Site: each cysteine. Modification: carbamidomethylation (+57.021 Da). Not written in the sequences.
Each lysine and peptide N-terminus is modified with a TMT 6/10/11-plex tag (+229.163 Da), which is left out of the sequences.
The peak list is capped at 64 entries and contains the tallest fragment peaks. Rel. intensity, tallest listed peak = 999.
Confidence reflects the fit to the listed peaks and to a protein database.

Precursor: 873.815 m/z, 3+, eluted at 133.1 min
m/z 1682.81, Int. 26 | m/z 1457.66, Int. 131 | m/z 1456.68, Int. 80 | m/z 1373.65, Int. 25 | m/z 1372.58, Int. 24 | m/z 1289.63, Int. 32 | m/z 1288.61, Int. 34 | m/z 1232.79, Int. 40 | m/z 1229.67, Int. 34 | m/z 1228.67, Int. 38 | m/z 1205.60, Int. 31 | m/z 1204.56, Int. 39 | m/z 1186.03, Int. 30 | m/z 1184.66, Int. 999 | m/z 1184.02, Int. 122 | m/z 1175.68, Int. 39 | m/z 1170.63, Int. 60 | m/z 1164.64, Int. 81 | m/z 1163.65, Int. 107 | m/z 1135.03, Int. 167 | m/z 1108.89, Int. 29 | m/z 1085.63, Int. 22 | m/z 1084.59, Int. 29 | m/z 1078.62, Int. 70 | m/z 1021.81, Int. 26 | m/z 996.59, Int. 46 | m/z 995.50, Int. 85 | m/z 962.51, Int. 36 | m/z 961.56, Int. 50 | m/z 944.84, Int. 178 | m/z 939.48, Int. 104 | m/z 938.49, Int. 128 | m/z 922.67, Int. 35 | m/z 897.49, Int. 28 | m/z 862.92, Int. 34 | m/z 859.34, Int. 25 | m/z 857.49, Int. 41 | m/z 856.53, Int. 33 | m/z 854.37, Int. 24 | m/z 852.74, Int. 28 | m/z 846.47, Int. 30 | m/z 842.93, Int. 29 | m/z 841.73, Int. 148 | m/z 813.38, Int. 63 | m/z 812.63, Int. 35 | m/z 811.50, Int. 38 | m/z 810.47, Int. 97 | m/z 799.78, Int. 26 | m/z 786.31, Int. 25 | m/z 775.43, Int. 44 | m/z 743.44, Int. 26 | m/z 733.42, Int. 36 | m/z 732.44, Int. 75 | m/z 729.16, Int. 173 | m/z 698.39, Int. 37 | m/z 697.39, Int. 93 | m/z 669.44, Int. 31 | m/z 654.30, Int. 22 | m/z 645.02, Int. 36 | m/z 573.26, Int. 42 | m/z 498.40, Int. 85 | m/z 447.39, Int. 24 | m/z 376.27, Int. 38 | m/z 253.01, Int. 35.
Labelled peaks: 253.01 [y2+], 732.44 [y7+], 1084.59 [y10+], 1288.61 [y12+], 645.02 [y12++], 1456.68 [y14+], 729.16 [y14++], 841.73 [y17++], 697.39 [b5+], 810.47 [b6+], 938.49 [b7+], 995.50 [b8+], 498.40 [b8++], 1163.65 [b10+], 944.84 [b17++], 1135.03 [b21++], 1184.02 [b22++], 376.27 [a2+], 698.39 [b5+ 13C], 733.42 [y7+ 13C], 811.50 [b6+ 13C], 996.59 [b8+ 13C], 1085.63 [y10+ 13C], 1164.64 [b10+ 13C], 1289.63 [y12+ 13C]
Possible sequences:
1. SSPPVLQGPAPAGFSQHPGLLVPH | 99%
Theoretical neutral mass: 2618.4172 Da
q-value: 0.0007
Source protein: Protein transport protein Sec16A (SEC16A, O15027)
Protein positions: 73-96
Measured neutral mass: 2618.423 Da
Termini: one end was not made by the enzyme
Order not shown by the fragments: S1-V5, P9-A10, P11-A12, G13-F14, S15-H17, P18-L21, P23-H24

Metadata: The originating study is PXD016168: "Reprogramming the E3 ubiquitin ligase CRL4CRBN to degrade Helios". Origin (species): Homo sapiens. Conditions of this sample: run type: fraction series; strain: Jurkat; material: cells; health: T-cell acute lymphoblastic leukemia cell line; time: 4 hours; tmt channels: vehicle (DMSO) x3, ALV1 1 µM, ALV2 1 µM; fraction: 6. Protease for the digest: trypsin. Instrument = Orbitrap Fusion Lumos; fragmentation = CID. Low-resolution MS/MS; allow 0.5 m/z on fragment masses.